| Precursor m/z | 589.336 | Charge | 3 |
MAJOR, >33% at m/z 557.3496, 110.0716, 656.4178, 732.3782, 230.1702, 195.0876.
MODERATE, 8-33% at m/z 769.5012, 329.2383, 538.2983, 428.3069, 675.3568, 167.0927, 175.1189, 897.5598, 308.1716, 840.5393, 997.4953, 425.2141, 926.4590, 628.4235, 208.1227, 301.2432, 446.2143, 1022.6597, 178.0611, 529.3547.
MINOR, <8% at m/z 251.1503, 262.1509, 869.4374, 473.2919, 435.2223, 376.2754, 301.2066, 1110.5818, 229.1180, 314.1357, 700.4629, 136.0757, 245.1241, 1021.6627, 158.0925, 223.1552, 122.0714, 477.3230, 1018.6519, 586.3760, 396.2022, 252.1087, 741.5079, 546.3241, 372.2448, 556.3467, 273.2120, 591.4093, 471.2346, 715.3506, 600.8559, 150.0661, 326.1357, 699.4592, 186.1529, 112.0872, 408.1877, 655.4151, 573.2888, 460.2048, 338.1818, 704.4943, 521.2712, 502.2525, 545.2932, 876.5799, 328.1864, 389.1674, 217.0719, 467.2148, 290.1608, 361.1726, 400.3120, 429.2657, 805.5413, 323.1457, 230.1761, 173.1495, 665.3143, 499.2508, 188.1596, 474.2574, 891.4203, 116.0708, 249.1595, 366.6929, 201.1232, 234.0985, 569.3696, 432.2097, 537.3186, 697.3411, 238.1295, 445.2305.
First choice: (tmt)-VVEVLAGHGHLYSR [0.99]
Modifications: a TMT 6/10/11-plex tag on the N-terminus | Theoretical neutral mass: 1764.9838 Da | Intensity explained: 80% | Backbone bonds with an ion: 13 of 13 | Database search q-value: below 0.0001 | From protein: Fatty acid synthase (FASN, P49327) | Residues: 1242-1255 | Species: Homo sapiens | Measured neutral mass: 1764.986 Da | Stretches of unproven order: none
What each peak is:
| m/z | ion |
|---|---|
| 110.0716 | imm. H |
| 112.0872 | imm. R-NH3 |
| 136.0757 | imm. Y |
| 158.0925 | y1-NH3 |
| 167.0927 | int GH-CO |
| 175.1189 | y1 |
| 195.0876 | int GH |
| 201.1232 | int VE-CO |
| 223.1552 | int HL-CO |
| 229.1180 | int VE |
| 230.1702 | tag ion |
| 245.1241 | y2-NH3 |
| 251.1503 | int HL |
| 252.1087 | int GHG |
| 262.1509 | y2 |
| 301.2432 | a1 |
| 308.1716 | int GHL |
| 323.1457 | int AGHG |
| 328.1864 | int VEV |
| 329.2383 | b1 |
| 338.1818 | y5++ |
| 366.6929 | y6++ |
| 389.1674 | int GHGH |
| 400.3120 | a2 |
| 408.1877 | y3-NH3 |
| 425.2141 | y3 |
| 428.3069 | b2 |
| 435.2223 | y7++ |
| 445.2305 | int HGHL |
| 471.2346 | int GHLY |
| 499.2508 | y9++ |
| 521.2712 | y4-NH3 |
| 529.3547 | a3 |
| 537.3186 | b9-H2O++ |
| 538.2983 | y4 |
| 546.3241 | b9++ |
| 557.3496 | b3 |
| 628.4235 | a4 |
| 656.4178 | b4 |
| 675.3568 | y5 |
| 715.3506 | y6-NH3 |
| 732.3782 | y6 |
| 741.5079 | a5 |
| 769.5012 | b5 |
| 840.5393 | b6 |
| 869.4374 | y7 |
| 897.5598 | b7 |
| 926.4590 | y8 |
| 997.4953 | y9 |
| 1110.5818 | y10 |

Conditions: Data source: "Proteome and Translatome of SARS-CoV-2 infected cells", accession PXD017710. The sample was taken from Homo sapiens. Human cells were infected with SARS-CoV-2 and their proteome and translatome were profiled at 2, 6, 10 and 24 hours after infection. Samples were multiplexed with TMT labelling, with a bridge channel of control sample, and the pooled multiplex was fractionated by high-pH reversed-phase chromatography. The peptides come from proteins digested with trypsin. Acquired on Q Exactive HF with HCD.